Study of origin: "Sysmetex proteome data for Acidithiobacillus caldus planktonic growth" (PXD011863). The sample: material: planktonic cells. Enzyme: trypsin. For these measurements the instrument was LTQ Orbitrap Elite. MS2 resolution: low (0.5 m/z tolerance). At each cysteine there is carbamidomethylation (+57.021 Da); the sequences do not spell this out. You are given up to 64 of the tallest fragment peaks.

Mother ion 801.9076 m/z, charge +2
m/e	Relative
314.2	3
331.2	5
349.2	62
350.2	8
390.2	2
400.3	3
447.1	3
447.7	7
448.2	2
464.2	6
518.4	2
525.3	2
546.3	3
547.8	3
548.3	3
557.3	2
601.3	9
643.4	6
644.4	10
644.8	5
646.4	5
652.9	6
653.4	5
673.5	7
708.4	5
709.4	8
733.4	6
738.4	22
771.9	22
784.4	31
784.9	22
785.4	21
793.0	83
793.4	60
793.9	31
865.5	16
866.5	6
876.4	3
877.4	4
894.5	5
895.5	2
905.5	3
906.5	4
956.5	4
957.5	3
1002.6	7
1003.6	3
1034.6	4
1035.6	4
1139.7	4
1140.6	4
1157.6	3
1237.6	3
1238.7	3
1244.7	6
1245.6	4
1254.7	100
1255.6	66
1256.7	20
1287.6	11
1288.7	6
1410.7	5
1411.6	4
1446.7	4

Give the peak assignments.
y3	349.2
y4	464.2
y5	601.3
y6	738.4
y7	894.5
y7^2	447.7
y9^2	547.8
y11^2	652.9
b7	709.4
b8	865.5
b9	1002.6
b10	1139.7
b11	1254.7
y3-18	331.2
y4-17	447.1
y7-18	876.4
y7-17	877.4
y11-17	1287.6
b11-17	1237.6
b13-18	1410.7
parent-18^2	793.0
y3 M+1	350.2
b8 M+1	866.5
y7 M+1	895.5
b9 M+1	1003.6
b10 M+1	1140.6
b11 M+1	1255.6
y11-17 M+1	1288.7

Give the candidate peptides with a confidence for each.
GLQPLAERHHDSSR, probability 0.99

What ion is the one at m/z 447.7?
At m/z 447.7: y7^2, corresponding to the last 7 residues (RHHDSSR), charge 2+.

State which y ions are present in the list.
y3, y4, y5, y6, y7, y9 and y11.

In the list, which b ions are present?
b7, b8, b9, b10 and b11.